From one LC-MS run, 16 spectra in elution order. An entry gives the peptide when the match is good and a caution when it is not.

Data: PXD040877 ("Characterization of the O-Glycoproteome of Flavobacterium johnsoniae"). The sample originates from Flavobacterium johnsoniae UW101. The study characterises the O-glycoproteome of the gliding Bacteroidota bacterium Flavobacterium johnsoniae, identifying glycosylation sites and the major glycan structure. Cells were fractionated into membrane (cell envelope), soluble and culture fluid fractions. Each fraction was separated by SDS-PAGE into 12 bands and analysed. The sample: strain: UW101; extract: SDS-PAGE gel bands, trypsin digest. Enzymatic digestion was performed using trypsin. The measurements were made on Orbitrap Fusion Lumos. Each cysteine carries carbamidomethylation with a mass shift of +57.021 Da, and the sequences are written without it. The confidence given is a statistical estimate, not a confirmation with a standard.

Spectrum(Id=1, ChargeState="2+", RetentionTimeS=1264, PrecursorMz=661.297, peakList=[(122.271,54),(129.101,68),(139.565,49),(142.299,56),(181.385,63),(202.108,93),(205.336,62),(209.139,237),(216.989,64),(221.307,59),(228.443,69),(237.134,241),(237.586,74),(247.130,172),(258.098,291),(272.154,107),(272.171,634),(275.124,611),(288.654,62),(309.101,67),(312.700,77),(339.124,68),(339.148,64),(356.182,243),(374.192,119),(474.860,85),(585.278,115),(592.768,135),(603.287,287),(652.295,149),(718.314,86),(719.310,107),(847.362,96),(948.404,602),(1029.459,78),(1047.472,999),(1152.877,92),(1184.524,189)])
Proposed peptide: HHVTEDW(ox)EPR (0.75)
Observed mass: 1320.579 Da
Annotated peaks:
- 209.139: internal HV-CO
- 237.134: internal HV
- 247.130: a2
- 272.171: y2
- 275.124: b2
- 356.182: b3-H2O
- 374.192: b3
- 585.278: y4-H2O
- 592.768: y9++
- 603.287: y4
- 652.295: parent-H2O++
- 718.314: y5
- 719.310: b6
- 847.362: y6
- 948.404: y7
- 1029.459: y8-H2O
- 1047.472: y8
- 1184.524: y9

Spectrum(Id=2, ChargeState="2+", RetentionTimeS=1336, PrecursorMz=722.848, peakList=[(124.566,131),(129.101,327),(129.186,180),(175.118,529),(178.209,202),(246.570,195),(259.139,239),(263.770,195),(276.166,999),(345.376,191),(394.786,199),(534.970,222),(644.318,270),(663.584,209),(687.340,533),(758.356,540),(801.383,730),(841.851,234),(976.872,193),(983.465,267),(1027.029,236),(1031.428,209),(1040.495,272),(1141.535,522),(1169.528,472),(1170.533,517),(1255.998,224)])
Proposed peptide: GREW(ox)VNPQGETR (0.70)
Observed mass: 1443.681 Da
Annotated peaks:
- 175.118: y1
- 259.139: y2-NH3
- 276.166: y2
- 644.318: b5
- 687.340: y6
- 758.356: b6
- 801.383: y7
- 983.465: b8
- 1040.495: b9
- 1141.535: a10
- 1169.528: b10
- 1170.533: b10 isotope

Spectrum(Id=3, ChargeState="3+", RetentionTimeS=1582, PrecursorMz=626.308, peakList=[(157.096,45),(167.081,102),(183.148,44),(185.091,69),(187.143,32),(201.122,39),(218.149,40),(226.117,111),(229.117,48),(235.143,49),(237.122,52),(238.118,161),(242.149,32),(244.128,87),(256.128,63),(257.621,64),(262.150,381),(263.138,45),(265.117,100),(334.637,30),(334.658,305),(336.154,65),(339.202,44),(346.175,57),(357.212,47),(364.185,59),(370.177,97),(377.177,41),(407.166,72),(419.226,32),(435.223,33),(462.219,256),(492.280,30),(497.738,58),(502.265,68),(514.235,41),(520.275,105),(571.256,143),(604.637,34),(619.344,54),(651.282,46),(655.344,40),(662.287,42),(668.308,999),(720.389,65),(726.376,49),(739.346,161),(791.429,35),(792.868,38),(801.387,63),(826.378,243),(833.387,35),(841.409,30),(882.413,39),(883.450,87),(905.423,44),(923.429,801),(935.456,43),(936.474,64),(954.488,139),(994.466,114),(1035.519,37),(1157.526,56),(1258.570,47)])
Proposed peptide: unknown
Observed mass: 1875.902 Da

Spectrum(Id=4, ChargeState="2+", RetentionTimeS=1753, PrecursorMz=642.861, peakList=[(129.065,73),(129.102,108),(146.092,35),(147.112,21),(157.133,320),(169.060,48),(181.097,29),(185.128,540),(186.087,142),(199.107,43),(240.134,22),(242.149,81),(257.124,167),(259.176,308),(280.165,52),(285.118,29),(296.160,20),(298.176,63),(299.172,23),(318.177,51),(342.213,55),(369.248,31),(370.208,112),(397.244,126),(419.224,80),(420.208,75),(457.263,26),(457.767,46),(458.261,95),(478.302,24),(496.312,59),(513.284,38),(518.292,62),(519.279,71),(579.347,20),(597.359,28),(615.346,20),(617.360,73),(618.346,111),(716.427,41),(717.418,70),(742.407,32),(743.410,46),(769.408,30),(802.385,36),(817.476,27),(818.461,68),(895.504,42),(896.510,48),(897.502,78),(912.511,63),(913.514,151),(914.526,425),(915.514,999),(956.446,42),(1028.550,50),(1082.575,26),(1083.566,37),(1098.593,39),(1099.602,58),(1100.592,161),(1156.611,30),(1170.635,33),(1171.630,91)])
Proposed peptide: IAGQ(deam)PTVVVTGNK (0.65) / IAGQPTVVVTGN(deam)K (0.10)
Positional isomers that this scan does not fully resolve.
Observed mass: 1283.707 Da
Annotated peaks for the first candidate:
- 129.102: y1-H2O
- 147.112: y1
- 157.133: a2
- 185.128: b2
- 242.149: b3
- 280.165: internal PTV-H2O
- 298.176: internal PTV
- 318.177: y3
- 397.244: internal PTVV
- 419.224: y4
- 457.767: y9++
- 496.312: internal PTVVV
- 513.284: y10-H2O++
- 518.292: y5
- 597.359: internal PTVVVT
- 617.360: y6
- 716.427: y7
- 817.476: y8
- 896.510: y9-H2O
- 897.502: y9-NH3
- 914.526: y9
- 1082.575: y11-H2O
- 1083.566: y11-NH3
- 1100.592: y11
- 1171.630: y12

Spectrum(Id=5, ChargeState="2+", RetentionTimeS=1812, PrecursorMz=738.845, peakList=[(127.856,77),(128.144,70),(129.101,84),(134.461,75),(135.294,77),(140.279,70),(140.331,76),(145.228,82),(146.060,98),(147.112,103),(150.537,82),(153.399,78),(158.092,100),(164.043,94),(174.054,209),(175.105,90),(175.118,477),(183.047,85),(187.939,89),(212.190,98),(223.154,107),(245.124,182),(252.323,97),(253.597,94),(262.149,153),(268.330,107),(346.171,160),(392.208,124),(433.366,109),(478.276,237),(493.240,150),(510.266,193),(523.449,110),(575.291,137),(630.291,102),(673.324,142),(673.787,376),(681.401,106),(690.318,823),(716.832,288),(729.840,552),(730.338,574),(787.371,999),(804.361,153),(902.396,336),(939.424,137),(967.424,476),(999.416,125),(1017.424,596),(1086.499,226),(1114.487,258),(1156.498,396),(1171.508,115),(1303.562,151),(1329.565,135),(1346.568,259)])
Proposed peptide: IW(kyn)RDDNYFTSR (0.90)
Elemental formula: C65H93N19O21 | Observed mass: 1475.675 Da | Order not fixed by the main ion series: I1-R3
Annotated peaks:
- 158.092: y1-NH3
- 175.118: y1
- 245.124: y2-NH3
- 262.149: y2
- 346.171: y3-NH3
- 493.240: y4-NH3
- 510.266: y4
- 575.291: b4
- 673.324: y5
- 673.787: y10-NH3++
- 690.318: b5
- 729.840: parent-H2O++
- 730.338: parent-NH3++
- 787.371: y6
- 804.361: b6
- 902.396: y7
- 939.424: a7
- 967.424: b7
- 999.416: y8-H2O
- 1017.424: y8
- 1086.499: a8
- 1114.487: b8
- 1156.498: y9-NH3
- 1346.568: y10-NH3

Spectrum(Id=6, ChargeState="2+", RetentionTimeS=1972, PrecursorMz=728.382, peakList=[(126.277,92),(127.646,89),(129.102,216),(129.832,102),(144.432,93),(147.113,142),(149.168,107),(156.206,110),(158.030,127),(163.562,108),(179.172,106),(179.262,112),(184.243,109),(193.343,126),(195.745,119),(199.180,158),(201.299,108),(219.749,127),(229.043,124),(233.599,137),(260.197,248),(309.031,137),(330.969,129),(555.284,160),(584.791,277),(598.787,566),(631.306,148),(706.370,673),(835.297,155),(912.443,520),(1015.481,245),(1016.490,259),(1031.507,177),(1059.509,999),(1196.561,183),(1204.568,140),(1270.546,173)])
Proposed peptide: (+26)-TRVGDEVEFHLK (0.80)
Observed mass: 1454.749 Da
Annotated peaks:
- 129.102: y1-H2O
- 147.113: y1
- 260.197: y2
- 555.284: b5
- 598.787: b10++
- 912.443: b8
- 1016.490: y8
- 1031.507: a9
- 1059.509: b9
- 1196.561: b10

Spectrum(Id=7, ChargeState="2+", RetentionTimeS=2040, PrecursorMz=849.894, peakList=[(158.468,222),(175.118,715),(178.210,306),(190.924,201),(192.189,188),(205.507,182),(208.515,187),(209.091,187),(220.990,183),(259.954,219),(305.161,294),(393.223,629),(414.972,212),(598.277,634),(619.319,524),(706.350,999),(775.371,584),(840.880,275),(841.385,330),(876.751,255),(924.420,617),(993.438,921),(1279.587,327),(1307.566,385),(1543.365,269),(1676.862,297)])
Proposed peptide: IGGFERDW(diox)SPEAFR (0.40)
Observed mass: 1697.773 Da
Annotated peaks:
- 175.118: y1
- 305.161: y2-NH3
- 393.223: y3
- 598.277: y9++
- 619.319: y5
- 706.350: y6
- 775.371: b7
- 841.385: parent-NH3++
- 924.420: y7
- 993.438: b8
- 1307.566: y10-NH3

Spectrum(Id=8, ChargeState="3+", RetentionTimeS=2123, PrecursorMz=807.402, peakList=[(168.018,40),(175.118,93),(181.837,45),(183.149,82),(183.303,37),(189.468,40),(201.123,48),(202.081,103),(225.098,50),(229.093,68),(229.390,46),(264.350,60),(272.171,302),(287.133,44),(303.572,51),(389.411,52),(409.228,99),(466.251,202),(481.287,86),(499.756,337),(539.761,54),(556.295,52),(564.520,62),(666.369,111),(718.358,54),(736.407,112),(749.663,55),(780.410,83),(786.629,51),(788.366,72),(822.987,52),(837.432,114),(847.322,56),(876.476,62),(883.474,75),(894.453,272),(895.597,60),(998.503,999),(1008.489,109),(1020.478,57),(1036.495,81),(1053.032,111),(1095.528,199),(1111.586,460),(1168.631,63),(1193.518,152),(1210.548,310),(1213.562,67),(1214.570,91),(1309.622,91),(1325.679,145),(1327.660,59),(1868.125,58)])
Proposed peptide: (+26)-LANRPSAFDLVDSNGGNTVGHPR (0.85)
Observed mass: 2419.184 Da | Order not fixed by the main ion series: L1-R4, P5-A7, T18-V19
Annotated peaks:
- 175.118: y1
- 183.149: a2
- 201.123: internal TV
- 202.081: internal SN
- 229.093: internal NGG
- 272.171: y2
- 409.228: y3
- 466.251: y4
- 481.287: b4
- 499.756: b9++
- 556.295: b10++
- 666.369: y6
- 736.407: b7
- 780.410: y7
- 837.432: y8
- 883.474: b8
- 894.453: y9
- 998.503: b9
- 1008.489: y10
- 1095.528: y11
- 1111.586: b10
- 1193.518: y12-NH3
- 1210.548: y12
- 1309.622: y13
- 1325.679: b12

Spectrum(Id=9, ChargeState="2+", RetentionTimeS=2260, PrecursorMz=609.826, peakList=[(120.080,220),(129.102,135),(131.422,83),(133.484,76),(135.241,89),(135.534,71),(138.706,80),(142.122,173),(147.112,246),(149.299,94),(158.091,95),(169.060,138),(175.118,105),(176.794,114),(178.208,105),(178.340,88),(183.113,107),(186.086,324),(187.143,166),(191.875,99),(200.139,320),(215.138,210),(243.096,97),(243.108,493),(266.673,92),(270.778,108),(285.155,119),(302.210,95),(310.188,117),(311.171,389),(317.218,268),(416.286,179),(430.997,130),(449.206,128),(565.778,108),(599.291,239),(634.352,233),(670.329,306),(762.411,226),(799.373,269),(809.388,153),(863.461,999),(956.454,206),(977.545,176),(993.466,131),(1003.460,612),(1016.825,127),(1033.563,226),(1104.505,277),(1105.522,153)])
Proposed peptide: ANGLTQW(diox)VGIK (0.90)
Elemental formula: C54H87N15O17 | Observed mass: 1217.637 Da | Order not fixed by the main ion series: A1-N2, G9-I10
Annotated peaks:
- 129.102: y1-H2O
- 147.112: y1
- 158.091: a2
- 169.060: b2-NH3
- 186.086: b2
- 243.108: b3
- 285.155: internal NGL
- 317.218: y3
- 416.286: y4
- 634.352: y5
- 762.411: y6
- 863.461: y7
- 1033.563: y9

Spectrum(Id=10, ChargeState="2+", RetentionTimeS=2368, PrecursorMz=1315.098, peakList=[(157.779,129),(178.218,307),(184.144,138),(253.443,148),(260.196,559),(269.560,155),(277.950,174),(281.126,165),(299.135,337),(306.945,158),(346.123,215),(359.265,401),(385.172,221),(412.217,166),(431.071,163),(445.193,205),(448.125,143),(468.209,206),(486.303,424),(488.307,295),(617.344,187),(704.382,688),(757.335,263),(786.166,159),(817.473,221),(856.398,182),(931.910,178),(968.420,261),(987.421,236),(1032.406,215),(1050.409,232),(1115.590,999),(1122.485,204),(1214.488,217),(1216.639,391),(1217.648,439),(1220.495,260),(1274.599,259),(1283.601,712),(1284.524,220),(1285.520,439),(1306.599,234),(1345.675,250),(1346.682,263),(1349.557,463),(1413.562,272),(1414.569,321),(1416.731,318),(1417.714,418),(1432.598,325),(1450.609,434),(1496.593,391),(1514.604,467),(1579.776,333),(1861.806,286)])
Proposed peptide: (ac)-ATSTM(ox)EFSHYAETPSNISEEVIK (0.45)
Observed mass: 2628.181 Da
Annotated peaks:
- 260.196: y2
- 281.126: internal PSN-H2O
- 299.135: internal PSN
- 346.123: internal SEE
- 359.265: y3
- 385.172: b4-H2O
- 412.217: internal PSNI
- 445.193: internal SEEV
- 488.307: y4
- 617.344: y5
- 704.382: y6
- 817.473: y7
- 1032.406: b9-H2O
- 1050.409: b9
- 1115.590: y10
- 1216.639: y11
- 1217.648: y11 isotope
- 1284.524: b11
- 1306.599: parent-NH3++
- 1345.675: y12
- 1346.682: y12 isotope
- 1349.557: b12-CH4SO
- 1413.562: b12
- 1414.569: b12 isotope
- 1416.731: y13
- 1450.609: b13-CH4SO
- 1496.593: b13-H2O
- 1514.604: b13
- 1579.776: y14

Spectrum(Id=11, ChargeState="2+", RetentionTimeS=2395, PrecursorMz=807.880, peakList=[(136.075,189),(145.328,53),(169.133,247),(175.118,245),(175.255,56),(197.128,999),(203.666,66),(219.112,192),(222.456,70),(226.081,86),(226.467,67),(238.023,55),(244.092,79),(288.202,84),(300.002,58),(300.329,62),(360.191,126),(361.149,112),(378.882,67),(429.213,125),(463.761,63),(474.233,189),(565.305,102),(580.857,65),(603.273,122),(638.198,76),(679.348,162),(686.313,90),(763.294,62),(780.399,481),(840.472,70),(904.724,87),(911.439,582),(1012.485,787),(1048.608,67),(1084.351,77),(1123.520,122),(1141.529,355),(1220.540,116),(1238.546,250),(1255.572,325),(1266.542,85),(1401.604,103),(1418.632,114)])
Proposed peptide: (+26)-LGYNETMTNNYLR (0.90)
Observed mass: 1613.745 Da | Order not fixed by the main ion series: L1-G2, N10-Y11
Annotated peaks:
- 136.075: imm(Y)
- 169.133: a2
- 175.118: y1
- 197.128: b2
- 226.081: internal NE-H2O
- 244.092: internal NE
- 288.202: y2
- 360.191: b3
- 474.233: b4
- 565.305: y4
- 603.273: b5
- 679.348: y5
- 686.313: b6-H2O
- 780.399: y6
- 911.439: y7
- 1012.485: y8
- 1123.520: y9-H2O
- 1141.529: y9
- 1238.546: y10-NH3
- 1255.572: y10
- 1401.604: y11-NH3
- 1418.632: y11

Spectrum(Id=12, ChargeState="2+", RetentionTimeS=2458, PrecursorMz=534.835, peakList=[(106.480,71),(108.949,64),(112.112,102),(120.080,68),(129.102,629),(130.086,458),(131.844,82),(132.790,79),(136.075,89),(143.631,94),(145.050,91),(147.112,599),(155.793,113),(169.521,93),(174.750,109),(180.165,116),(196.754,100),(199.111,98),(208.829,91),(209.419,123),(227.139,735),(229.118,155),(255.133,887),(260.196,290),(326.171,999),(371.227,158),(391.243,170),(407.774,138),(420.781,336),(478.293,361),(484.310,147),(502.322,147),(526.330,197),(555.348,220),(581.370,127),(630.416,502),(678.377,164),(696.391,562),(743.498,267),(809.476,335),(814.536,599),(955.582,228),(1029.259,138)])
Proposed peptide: unidentified
Observed mass: 1067.655 Da

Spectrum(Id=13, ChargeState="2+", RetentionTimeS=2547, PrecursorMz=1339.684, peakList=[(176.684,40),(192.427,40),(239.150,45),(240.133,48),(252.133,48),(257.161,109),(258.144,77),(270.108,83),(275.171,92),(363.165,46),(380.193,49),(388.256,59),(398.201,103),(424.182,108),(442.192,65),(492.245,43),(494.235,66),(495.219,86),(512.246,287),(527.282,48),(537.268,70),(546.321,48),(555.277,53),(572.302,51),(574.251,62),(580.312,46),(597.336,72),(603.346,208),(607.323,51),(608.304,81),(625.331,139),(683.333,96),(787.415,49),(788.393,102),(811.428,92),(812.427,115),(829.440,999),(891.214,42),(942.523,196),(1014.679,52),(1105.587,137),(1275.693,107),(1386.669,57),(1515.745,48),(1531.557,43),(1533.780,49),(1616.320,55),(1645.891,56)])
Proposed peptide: (+26)-ENKNIYSGTIQEGIYLPEGGTIQK (0.90)
Observed mass: 2677.353 Da | Order not fixed by the main ion series: E1-N2, S7-T9, I10-E12, G13-I14, P17-E18, G20-T21, Q23-K24
Annotated peaks:
- 257.161: y2-H2O
- 258.144: y2-NH3
- 270.108: b2
- 275.171: y2
- 380.193: b3-H2O
- 388.256: y3
- 398.201: b3
- 442.192: internal PEGGT
- 494.235: b4-H2O
- 495.219: b4-NH3
- 512.246: b4
- 546.321: y5
- 555.277: internal PEGGTI
- 597.336: a5
- 603.346: y6
- 607.323: b5-H2O
- 608.304: b5-NH3
- 625.331: b5
- 788.393: b6
- 811.428: y8-H2O
- 829.440: y8
- 942.523: y9
- 1105.587: y10
- 1275.693: y12
- 1645.891: y15

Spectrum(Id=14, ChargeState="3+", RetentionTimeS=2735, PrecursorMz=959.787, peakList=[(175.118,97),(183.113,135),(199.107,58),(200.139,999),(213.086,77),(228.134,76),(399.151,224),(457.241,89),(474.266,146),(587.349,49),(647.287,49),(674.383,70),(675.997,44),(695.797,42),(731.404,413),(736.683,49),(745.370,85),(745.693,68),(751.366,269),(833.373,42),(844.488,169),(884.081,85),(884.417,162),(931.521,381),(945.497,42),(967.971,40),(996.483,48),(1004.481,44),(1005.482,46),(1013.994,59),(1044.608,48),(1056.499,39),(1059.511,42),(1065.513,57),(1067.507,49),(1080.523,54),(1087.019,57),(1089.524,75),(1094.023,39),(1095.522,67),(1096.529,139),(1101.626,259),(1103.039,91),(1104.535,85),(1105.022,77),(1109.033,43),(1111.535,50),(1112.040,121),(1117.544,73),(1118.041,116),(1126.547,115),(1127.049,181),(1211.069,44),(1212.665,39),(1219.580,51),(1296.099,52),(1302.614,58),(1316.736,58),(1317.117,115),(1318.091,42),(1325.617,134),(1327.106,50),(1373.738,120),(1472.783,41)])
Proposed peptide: NIPDADPESGLGSNVGSQGLSIGSLPTTR with a calcium ion in place of two protons (+37.947 Da); the site is not settled (0.90)
Observed mass: 2876.339 Da
Annotated peaks:
- 175.118: y1
- 199.107: internal PT
- 200.139: a2
- 213.086: internal PD
- 228.134: b2
- 399.151: internal PDAD
- 457.241: y4-NH3
- 474.266: y4
- 587.349: y5
- 674.383: y6
- 731.404: y7
- 844.488: y8
- 884.081: y27+++
- 884.417: y27+++ isotope
- 931.521: y9
- 1044.608: y10
- 1101.626: y11
- 1117.544: y23-H2O++
- 1118.041: y23-NH3++
- 1126.547: y23++
- 1127.049: y23++ isotope
- 1211.069: y25-NH3++
- 1212.665: y12-NH3
- 1219.580: y25++
- 1325.617: y27++
- 1373.738: y14

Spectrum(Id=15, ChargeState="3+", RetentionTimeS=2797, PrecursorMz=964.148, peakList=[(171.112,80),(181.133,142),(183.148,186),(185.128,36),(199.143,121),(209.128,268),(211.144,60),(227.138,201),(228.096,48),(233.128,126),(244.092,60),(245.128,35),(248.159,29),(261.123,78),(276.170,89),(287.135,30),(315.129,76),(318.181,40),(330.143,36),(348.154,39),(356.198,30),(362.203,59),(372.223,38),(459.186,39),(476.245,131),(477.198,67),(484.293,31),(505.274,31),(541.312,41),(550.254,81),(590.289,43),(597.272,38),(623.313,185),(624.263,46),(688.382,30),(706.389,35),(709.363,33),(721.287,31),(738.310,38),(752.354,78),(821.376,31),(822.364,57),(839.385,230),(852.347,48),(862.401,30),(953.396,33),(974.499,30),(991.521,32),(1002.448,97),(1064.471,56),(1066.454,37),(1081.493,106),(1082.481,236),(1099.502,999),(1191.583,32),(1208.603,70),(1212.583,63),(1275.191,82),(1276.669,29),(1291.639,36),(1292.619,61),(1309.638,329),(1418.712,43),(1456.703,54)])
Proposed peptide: (ac)-LAFKGFTANKNEAFPIPYSEFNNTK (0.75) / LAFK(ac)GFTANKNEAFPIPYSEFNNTK (0.10)
Positional isomers that this scan does not fully resolve.
Observed mass: 2889.422 Da
Annotated peaks for the first candidate:
- 183.148: internal PI-CO
- 199.143: a2
- 209.128: b2-H2O
- 211.144: internal PI
- 227.138: b2
- 233.128: internal PY-CO
- 244.092: internal NE
- 245.128: internal FP
- 248.159: y2
- 261.123: internal PY
- 276.170: internal FK
- 287.135: internal TAN
- 315.129: internal NEA
- 330.143: internal EAF-H2O
- 348.154: internal EAF
- 356.198: b3-H2O
- 362.203: y3
- 476.245: y4
- 477.198: internal PYSE
- 484.293: b4-H2O
- 541.312: b5-H2O
- 550.254: y9++
- 623.313: y5
- 624.263: internal PYSEF
- 688.382: b6-H2O
- 706.389: b6
- 709.363: b13-NH3++
- 738.310: internal PYSEFN
- 752.354: y6
- 821.376: y7-H2O
- 822.364: y7-NH3
- 839.385: y7
- 974.499: b9-H2O
- 1002.448: y8
- 1081.493: y9-H2O
- 1082.481: y9-NH3
- 1099.502: y9
- 1212.583: y10
- 1292.619: y11-NH3
- 1309.638: y11
- 1456.703: y12

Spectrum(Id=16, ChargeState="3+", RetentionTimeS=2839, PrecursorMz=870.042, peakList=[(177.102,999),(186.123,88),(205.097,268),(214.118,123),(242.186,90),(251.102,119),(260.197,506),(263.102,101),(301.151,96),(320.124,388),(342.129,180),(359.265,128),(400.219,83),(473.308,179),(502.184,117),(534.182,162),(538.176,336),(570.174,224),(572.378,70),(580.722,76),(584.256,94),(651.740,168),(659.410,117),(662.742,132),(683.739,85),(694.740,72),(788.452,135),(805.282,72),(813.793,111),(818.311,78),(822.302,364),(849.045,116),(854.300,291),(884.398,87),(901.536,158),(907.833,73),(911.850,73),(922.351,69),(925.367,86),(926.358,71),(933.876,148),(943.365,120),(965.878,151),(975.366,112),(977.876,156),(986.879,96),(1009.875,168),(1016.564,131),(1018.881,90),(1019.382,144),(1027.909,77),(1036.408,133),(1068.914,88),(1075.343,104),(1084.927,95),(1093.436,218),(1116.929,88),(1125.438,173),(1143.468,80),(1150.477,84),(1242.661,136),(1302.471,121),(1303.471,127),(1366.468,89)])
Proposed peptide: GFDYGNNAM(ox)DINPEDIESVNVLK, carrying a calcium ion in place of two protons (+37.947 Da) at an undetermined site (0.90)
Observed mass: 2607.104 Da
Annotated peaks:
- 177.102: a2
- 205.097: b2
- 242.186: y2-H2O
- 260.197: y2
- 301.151: internal SVN
- 320.124: b3
- 342.129: internal PED
- 359.265: y3
- 400.219: internal SVNV
- 473.308: y4
- 572.378: y5
- 584.256: internal PEDIE
- 659.410: y6
- 788.452: y7
- 822.302: b8-NH3
- 901.536: y8
- 1016.564: y9
- 1075.343: b10-CH4SO
- 1242.661: y11
- 1302.471: b12-CH4SO
- 1303.471: b12-CH4SO isotope
- 1366.468: b12